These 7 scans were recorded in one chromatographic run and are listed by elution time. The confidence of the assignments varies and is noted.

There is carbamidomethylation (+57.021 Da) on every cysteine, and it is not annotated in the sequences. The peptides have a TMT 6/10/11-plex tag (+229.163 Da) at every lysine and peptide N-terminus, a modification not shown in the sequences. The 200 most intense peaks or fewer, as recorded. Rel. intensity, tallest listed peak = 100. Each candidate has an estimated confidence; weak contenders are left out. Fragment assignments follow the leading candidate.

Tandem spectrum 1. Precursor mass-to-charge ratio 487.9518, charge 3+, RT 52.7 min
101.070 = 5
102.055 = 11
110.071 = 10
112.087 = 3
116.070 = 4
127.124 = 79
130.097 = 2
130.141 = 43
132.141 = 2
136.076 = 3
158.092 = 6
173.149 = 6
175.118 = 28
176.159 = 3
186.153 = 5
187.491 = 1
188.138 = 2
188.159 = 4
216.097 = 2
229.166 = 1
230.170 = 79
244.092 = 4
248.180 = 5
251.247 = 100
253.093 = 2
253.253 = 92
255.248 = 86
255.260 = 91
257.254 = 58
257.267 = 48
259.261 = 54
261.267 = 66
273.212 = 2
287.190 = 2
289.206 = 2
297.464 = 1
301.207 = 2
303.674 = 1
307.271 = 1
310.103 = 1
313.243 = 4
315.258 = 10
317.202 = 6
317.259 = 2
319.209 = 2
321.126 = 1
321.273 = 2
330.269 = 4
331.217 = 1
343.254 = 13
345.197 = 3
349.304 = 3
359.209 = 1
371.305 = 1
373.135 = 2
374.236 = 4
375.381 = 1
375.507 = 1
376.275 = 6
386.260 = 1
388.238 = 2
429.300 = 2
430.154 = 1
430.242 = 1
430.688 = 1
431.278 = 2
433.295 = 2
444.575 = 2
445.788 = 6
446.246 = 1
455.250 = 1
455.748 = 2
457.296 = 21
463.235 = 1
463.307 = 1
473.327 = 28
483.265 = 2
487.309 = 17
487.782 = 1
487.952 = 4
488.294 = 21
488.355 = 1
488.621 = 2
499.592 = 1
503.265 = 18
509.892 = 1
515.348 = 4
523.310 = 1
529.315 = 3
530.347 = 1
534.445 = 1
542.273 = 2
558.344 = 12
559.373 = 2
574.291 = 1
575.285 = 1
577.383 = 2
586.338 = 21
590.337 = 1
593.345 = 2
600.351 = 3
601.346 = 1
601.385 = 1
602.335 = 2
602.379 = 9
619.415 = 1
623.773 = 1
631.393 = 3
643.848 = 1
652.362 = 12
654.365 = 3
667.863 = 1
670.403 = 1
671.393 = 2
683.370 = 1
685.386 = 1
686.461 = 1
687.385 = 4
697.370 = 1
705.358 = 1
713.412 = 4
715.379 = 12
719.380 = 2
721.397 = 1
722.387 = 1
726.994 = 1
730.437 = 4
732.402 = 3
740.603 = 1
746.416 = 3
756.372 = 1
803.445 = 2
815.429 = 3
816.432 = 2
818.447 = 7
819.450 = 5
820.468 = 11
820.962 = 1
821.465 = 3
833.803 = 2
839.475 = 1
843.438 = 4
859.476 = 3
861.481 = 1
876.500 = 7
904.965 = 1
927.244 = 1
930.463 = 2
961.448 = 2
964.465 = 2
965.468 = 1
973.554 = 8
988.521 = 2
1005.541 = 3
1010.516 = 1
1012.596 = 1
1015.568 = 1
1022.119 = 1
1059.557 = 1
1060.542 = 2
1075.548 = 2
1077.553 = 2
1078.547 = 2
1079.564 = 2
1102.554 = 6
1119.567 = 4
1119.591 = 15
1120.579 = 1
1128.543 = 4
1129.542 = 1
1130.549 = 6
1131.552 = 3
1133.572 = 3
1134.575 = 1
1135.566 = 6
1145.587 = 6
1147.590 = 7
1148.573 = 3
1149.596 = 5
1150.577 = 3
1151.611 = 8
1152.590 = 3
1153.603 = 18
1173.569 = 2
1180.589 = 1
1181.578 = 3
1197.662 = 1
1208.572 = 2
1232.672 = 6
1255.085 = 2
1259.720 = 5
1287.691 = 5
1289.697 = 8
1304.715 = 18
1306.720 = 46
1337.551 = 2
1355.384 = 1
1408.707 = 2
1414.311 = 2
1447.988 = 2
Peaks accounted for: 175.118 is y1 +R | 374.236 is y4^2 +QSK | 876.500 is y5 +E | 1005.541 is y6 +E | 1119.591 is y7 +N | 343.254 is b1 +L | 457.296 is b2 +N | 586.338 is b3 +E | 715.379 is b4 +E | 843.438 is b5 +Q | 930.463 is b6 +S | 158.092 is y1-17 | 515.348 is y2-17 | 602.379 is y3-17 | 730.437 is y4-17 | 859.476 is y5-17 | 430.242 is y5-17^2 | 988.521 is y6-17 | 697.370 is b4-18 | 315.258 is a1 | 429.300 is a2 | 558.344 is a3 | 687.385 is a4 | 487.952 is p^3 | 101.070 is Q immonium | 102.055 is E immonium | 112.087 is R-17 immonium | 230.170 is intact tag | 127.124 is tag reporter | 130.141 is tag reporter
Top hit: LNEEQSKR
Confidence: 0.98
Other possibilities: n/a

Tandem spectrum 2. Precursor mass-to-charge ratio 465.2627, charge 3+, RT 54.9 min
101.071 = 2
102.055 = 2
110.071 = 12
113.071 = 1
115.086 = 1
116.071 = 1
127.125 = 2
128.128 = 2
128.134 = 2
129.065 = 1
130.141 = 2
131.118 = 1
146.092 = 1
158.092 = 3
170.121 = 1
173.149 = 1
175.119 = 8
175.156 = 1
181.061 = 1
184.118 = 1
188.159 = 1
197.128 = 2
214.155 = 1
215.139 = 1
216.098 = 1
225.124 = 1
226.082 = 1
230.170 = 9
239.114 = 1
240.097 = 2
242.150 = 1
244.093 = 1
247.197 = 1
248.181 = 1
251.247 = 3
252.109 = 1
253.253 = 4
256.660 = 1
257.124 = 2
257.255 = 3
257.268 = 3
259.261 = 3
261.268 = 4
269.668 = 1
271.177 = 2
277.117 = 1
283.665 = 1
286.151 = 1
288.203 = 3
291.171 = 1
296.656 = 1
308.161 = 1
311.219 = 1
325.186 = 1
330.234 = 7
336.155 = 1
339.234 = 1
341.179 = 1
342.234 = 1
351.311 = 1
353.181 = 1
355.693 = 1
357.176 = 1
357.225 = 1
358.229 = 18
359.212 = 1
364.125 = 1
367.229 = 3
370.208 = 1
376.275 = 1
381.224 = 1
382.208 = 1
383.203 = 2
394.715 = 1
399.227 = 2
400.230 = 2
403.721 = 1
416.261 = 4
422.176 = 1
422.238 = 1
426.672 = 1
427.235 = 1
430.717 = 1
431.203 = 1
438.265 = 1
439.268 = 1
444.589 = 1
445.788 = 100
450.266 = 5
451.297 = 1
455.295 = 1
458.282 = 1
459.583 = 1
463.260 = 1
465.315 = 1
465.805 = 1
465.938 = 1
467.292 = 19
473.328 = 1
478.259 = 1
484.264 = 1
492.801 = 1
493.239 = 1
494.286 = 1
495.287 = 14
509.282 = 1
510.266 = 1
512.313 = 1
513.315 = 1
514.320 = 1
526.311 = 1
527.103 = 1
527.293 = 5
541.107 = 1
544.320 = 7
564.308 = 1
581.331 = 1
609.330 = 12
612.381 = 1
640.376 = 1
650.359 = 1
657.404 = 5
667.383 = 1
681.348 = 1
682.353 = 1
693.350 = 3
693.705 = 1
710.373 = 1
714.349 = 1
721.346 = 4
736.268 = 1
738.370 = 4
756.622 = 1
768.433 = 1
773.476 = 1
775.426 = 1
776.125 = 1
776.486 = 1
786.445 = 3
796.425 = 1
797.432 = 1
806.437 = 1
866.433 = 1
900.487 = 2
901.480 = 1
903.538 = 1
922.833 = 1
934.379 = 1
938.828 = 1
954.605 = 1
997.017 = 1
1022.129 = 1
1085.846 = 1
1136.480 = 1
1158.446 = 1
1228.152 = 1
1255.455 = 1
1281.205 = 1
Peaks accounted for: 175.119 is y1 +R | 513.315 is y4 +LPQ | 612.381 is y5 +V | 357.225 is y6^2 +T | 367.229 is b1 +H | 184.118 is b1^2 | 438.265 is b2 +A | 283.665 is b3^2 +Q | 681.348 is b4 +D | 341.179 is b4^2 | 158.092 is y1-17 | 286.151 is y2-17 | 383.203 is y3-17 | 339.234 is a1 | 459.583 is p-17^3 | 101.071 is Q immonium | 110.071 is H immonium | 230.170 is intact tag | 127.125 is tag reporter | 128.128 is tag reporter | 128.134 is tag reporter | 130.141 is tag reporter | 439.268 is b2 13C | 514.320 is y4 13C | 682.353 is b4 13C
Top hit: HAQDTVLPQR
Confidence: 0.70
Other possibilities: other (0.30)

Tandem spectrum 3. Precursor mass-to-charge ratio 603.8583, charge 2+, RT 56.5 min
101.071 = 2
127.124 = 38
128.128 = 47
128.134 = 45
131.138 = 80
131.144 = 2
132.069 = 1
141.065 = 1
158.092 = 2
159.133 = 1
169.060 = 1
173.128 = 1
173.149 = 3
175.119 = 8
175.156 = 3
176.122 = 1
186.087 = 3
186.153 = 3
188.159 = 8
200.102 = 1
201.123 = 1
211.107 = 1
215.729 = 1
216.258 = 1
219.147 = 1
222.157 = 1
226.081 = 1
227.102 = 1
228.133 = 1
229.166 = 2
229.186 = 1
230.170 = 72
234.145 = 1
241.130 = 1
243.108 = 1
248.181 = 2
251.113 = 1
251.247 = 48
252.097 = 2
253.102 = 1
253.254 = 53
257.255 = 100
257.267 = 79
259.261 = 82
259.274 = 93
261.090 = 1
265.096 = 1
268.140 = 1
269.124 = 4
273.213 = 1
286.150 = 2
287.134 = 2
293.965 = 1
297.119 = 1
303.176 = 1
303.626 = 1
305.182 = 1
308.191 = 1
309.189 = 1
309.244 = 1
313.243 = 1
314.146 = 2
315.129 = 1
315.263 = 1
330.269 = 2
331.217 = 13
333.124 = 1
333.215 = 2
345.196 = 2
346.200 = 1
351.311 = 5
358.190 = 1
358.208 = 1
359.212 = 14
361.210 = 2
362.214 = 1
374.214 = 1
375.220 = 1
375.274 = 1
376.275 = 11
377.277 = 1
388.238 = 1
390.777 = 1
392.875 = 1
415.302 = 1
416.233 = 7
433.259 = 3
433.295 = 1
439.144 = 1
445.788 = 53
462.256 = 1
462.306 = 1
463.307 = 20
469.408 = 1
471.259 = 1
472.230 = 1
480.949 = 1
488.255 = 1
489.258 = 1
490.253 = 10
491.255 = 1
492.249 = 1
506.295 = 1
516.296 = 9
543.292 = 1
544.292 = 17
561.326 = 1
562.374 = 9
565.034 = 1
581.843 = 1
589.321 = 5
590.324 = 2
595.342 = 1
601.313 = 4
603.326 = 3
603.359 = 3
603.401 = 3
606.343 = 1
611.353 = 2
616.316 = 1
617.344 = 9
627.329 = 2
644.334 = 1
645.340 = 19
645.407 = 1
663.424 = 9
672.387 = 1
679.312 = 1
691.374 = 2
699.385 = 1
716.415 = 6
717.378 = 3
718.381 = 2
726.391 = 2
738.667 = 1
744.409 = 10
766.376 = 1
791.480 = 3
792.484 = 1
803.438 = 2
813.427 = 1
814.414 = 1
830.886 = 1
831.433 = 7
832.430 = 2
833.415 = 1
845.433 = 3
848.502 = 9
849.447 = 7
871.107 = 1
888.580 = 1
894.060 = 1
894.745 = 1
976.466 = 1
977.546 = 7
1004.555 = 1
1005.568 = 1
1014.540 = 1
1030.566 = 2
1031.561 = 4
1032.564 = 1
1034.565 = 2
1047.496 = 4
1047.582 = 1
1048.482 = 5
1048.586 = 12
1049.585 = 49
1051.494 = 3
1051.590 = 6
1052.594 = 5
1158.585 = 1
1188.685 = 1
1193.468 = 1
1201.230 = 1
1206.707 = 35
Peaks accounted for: 376.275 is y1 +K | 463.307 is y2 +S | 562.374 is y3 +V | 663.424 is y4 +T | 791.480 is y5 +Q | 848.502 is y6 +G | 359.212 is b1 +E | 416.233 is b2 +G | 544.292 is b3 +Q | 645.340 is b4 +T | 744.409 is b5 +V | 831.433 is b6 +S | 645.407 is y4-18 | 627.329 is b4-18 | 726.391 is b5-18 | 813.427 is b6-18 | 814.414 is b6-17 | 331.217 is a1 | 388.238 is a2 | 516.296 is a3 | 617.344 is a4 | 716.415 is a5 | 595.342 is p-17^2 | 1206.707 is p | 101.071 is Q immonium | 230.170 is intact tag | 127.124 is tag reporter | 128.128 is tag reporter | 128.134 is tag reporter | 131.138 is tag reporter | 131.144 is tag reporter | 377.277 is y1 13C | 792.484 is y5 13C | 832.430 is b6 13C
Top hit: EGQTVSK
Confidence: 0.90
Other possibilities: n/a
Apparently also in the isolation window: MEVQNAQR/2 at m/z 602.82, with 175.119 is y1 | 303.176 is y2 | 374.214 is y3 | 488.255 is y4 | 490.253 is b2 | 589.321 is b3 | 616.316 is y5 | 717.378 is b4

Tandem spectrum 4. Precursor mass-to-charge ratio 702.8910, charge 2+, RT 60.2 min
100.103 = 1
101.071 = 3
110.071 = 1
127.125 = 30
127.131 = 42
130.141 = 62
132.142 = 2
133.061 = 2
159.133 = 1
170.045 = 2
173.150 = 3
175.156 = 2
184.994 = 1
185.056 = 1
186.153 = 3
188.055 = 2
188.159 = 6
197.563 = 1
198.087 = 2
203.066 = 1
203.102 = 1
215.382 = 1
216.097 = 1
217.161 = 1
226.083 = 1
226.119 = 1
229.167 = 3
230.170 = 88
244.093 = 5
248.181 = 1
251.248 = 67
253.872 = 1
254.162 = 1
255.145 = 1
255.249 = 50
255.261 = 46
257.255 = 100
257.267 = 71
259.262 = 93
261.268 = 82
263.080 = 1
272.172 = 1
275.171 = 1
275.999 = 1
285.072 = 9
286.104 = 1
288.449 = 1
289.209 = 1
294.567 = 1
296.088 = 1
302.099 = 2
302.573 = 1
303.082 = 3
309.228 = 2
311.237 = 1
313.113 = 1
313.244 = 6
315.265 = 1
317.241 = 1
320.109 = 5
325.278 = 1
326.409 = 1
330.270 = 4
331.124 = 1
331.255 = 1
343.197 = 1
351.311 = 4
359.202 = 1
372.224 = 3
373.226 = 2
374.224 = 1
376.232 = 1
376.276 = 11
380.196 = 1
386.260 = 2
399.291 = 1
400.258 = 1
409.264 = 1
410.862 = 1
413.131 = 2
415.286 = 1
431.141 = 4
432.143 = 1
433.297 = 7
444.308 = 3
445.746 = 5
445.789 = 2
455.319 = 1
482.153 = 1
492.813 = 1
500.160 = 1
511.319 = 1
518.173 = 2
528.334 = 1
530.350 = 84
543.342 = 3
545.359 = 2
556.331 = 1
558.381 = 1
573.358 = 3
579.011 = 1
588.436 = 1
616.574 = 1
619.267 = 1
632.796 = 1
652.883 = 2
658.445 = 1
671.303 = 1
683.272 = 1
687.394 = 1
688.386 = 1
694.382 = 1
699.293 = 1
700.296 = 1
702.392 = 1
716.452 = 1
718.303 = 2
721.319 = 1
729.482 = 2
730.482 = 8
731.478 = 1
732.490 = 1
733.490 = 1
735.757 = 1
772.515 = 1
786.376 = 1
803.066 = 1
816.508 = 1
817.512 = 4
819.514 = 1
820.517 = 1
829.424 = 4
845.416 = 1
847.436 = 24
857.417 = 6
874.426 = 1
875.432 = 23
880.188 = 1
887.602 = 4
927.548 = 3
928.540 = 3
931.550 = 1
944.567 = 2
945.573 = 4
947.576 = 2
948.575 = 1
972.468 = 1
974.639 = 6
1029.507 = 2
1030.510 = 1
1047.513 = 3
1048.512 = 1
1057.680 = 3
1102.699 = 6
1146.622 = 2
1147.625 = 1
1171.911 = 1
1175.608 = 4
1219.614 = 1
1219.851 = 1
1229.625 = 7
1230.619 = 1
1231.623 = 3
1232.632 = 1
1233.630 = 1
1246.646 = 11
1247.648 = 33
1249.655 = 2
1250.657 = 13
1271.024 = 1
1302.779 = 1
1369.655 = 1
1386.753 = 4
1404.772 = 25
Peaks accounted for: none made
Top hit: unassigned

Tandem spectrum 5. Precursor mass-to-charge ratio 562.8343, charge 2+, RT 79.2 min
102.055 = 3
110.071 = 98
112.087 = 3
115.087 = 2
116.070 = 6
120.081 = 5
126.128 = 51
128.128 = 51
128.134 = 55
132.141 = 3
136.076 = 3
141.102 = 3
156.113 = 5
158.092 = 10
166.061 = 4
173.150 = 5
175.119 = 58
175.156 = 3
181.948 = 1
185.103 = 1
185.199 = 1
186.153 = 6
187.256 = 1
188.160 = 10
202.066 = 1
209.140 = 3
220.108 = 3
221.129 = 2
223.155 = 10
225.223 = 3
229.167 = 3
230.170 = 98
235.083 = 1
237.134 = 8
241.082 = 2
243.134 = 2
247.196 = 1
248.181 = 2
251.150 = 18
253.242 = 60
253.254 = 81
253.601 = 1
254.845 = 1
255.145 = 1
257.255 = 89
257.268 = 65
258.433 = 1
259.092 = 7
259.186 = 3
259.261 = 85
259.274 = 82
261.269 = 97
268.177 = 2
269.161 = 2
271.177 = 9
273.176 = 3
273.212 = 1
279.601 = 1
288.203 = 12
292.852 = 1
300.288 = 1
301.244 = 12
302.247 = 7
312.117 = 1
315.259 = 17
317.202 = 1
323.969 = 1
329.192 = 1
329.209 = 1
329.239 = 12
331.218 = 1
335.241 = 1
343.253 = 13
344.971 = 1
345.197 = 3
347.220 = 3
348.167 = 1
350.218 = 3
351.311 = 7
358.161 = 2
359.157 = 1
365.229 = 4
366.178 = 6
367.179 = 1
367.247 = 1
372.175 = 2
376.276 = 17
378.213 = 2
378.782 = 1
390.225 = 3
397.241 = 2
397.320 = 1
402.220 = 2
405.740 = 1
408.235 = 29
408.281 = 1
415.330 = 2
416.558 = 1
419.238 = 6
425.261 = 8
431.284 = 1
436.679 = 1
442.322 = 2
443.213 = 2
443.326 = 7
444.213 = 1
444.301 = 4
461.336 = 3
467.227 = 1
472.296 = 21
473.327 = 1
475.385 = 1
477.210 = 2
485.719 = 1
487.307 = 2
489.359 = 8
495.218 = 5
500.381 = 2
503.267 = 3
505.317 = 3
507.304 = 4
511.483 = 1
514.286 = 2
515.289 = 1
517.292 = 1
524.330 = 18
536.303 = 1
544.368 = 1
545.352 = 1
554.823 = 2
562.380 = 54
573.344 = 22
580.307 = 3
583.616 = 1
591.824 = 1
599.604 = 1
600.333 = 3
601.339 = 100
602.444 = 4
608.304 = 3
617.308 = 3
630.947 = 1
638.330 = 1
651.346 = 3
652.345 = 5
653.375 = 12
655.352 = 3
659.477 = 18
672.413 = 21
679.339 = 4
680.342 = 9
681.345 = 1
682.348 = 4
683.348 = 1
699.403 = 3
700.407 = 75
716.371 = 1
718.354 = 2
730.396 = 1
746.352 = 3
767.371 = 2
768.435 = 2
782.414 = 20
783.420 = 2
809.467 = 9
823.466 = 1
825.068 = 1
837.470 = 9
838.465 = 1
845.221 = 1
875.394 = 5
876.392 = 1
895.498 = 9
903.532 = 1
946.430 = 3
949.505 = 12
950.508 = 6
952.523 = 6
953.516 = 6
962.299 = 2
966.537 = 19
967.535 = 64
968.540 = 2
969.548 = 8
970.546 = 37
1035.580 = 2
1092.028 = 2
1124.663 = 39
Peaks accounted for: 175.119 is y1 +R | 288.203 is y2 +L | 425.261 is y3 +H | 524.330 is y4 +V | 653.375 is y5 +E | 782.414 is y6 +E | 343.253 is b1 +I | 472.296 is b2 +E | 601.339 is b3 +E | 700.407 is b4 +V | 837.470 is b5 +H | 419.238 is b5^2 | 158.092 is y1-17 | 271.177 is y2-17 | 408.235 is y3-17 | 507.304 is y4-17 | 315.259 is a1 | 444.301 is a2 | 573.344 is a3 | 672.413 is a4 | 809.467 is a5 | 1124.663 is p | 348.167 is EVH-18 internal | 350.218 is VHL internal | 358.161 is EEV internal | 366.178 is EVH internal | 495.218 is EEVH internal | 102.055 is E immonium | 110.071 is H immonium | 112.087 is R-17 immonium | 230.170 is intact tag | 126.128 is tag reporter | 128.128 is tag reporter | 128.134 is tag reporter | 367.179 is EVH internal 13C | 783.420 is y6 13C
Top hit: IEEVHLR
Confidence: 0.90
Other possibilities: n/a

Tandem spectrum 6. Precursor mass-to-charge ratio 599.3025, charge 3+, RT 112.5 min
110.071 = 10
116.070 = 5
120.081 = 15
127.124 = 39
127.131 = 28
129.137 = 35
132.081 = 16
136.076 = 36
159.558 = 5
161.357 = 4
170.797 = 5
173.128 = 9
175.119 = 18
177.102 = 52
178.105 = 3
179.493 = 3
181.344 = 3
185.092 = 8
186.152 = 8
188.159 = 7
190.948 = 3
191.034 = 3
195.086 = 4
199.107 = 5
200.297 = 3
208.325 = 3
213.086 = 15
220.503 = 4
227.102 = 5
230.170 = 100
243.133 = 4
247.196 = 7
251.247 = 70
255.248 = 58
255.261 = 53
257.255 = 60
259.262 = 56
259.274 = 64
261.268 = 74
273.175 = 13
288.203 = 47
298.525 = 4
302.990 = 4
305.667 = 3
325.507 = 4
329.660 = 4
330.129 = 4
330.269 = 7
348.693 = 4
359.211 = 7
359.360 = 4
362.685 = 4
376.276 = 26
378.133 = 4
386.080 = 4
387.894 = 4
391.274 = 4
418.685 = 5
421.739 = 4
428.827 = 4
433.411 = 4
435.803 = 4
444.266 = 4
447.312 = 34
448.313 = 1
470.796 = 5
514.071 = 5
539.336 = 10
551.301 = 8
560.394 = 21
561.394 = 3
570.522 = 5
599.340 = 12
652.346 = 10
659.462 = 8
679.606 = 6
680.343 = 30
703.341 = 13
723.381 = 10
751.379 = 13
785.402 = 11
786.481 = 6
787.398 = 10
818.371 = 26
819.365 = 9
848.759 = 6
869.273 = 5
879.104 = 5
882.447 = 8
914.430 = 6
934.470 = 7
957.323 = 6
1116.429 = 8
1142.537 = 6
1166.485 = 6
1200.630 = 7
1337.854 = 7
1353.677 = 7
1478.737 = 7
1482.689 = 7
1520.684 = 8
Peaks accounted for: 376.276 is y1 +K | 539.336 is y2 +Y | 785.402 is y4 +DM | 882.447 is y5 +P | 551.301 is b3 +GYT | 680.343 is b4 +E | 751.379 is b5 +A | 652.346 is a4 | 723.381 is a5 | 136.076 is Y immonium | 230.170 is intact tag | 127.124 is tag reporter | 127.131 is tag reporter | 129.137 is tag reporter
Top hit: GYTEAYPDMYK
Confidence: 0.70
Other possibilities: other (0.30)

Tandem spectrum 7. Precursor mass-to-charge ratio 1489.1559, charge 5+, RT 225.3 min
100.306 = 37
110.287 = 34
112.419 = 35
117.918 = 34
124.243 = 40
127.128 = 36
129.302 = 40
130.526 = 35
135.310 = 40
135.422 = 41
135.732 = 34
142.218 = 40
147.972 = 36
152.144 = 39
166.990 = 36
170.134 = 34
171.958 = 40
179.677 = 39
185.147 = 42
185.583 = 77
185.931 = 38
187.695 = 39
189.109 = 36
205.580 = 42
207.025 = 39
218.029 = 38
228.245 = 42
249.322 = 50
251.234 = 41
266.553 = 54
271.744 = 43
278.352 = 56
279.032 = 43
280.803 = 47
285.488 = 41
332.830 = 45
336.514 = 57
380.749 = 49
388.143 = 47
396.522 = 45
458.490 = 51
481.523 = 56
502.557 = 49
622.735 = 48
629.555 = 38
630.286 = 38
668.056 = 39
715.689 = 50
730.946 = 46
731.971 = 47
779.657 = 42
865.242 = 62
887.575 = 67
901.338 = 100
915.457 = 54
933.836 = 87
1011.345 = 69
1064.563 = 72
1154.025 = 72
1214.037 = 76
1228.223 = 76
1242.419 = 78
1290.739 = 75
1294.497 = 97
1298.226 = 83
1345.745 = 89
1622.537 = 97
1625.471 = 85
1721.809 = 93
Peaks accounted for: none made
Top hit: none found

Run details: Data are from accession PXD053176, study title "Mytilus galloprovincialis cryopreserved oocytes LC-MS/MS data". Sample species: Mytilus galloprovincialis. The sample: material: oocytes; multiplexed conditions: seawater control, DMSO 1.5 M, ethylene glycol 1.5 M, each cryoprotectant with flash freezing or monitored slow freezing; fraction: 3. Proteins were cut into peptides with trypsin. What were the spectra measured on? LTQ Orbitrap Elite.